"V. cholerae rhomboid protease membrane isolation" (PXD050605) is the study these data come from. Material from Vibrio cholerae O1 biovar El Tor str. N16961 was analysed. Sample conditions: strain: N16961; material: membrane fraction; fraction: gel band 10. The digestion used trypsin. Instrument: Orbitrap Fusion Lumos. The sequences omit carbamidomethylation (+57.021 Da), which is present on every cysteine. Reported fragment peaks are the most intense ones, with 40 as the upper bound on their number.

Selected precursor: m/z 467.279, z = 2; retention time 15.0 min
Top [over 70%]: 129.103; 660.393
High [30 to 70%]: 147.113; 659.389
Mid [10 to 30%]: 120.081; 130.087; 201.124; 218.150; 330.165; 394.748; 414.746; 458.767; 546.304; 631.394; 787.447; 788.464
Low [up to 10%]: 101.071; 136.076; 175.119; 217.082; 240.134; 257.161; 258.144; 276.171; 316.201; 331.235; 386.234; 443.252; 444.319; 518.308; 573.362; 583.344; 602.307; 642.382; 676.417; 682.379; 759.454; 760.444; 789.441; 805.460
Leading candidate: LREFLQK (90%)
Modifications: none
Theoretical neutral mass: 932.5444 Da
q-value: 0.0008
Organism: Vibrio cholerae
Neutral mass: 932.543 Da
Matched peaks: 101.071 Imm-Q | 120.081 Imm-F | 129.103 y1-H2O | 130.087 y1-NH3 | 147.113 y1 | 257.161 y2-H2O | 258.144 y2-NH3 | 458.767 precursor-NH3²⁺ | 518.308 a4 | 546.304 b4 | 631.394 a5 | 659.389 b5 | 759.454 a6 | 787.447 b6